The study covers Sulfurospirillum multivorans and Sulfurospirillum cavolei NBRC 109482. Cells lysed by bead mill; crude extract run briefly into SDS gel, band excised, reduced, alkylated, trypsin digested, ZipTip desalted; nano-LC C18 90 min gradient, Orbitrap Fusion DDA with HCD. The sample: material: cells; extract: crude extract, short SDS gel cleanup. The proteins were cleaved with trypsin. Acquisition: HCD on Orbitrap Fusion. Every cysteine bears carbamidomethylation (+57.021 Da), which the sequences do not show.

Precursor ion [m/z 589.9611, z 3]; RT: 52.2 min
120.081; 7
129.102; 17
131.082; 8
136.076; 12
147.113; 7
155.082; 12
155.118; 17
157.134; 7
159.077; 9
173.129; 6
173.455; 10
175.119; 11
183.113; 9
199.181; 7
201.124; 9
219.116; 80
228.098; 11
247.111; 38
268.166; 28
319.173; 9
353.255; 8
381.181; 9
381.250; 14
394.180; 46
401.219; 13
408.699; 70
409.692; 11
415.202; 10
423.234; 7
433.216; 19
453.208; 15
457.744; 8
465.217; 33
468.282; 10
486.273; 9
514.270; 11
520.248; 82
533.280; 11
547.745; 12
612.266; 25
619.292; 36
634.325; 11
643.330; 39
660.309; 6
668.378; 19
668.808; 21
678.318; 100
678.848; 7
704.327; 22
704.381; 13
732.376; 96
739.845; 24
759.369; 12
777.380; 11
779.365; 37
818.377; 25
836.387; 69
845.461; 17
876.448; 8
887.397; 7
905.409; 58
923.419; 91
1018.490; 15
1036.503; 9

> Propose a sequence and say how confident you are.
M(+15.99)VFAPGLLSGTSASNSGR
Reliability: very high

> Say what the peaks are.
y1+ 175.119
y3+ 319.173
y4+ 433.216
y5+ 520.248
y7+ 678.318
y8+ 779.365
y9+ 836.387
y10+ 923.419
y11+ 1036.503
b2+ 247.111
b3+ 394.180
b4+ 465.217
b6+ 619.292
b7+ 732.376
b8+ 845.461
y4-H2O+ 415.202
y7-H2O+ 660.309
y8-H2O++ 381.181
y9-H2O+ 818.377
y9-H2O++ 409.692
y10-H2O+ 905.409
y10-H2O++ 453.208
y11-H2O+ 1018.490
y14-H2O++ 643.330
y15-H2O++ 678.848
b2-CH4SO+ 183.113
b4-CH4SO+ 401.219
b7-CH4SO+ 668.378
a2+ 219.116
a7+ 704.381
internal-GT-CO 131.082
internal-PG 155.082
internal-GT 159.077
internal-LS-CO 173.129
internal-LS 201.124
internal-PGL 268.166
internal-PGLL 381.250
internal-PGLLS 468.282
immonium F 120.081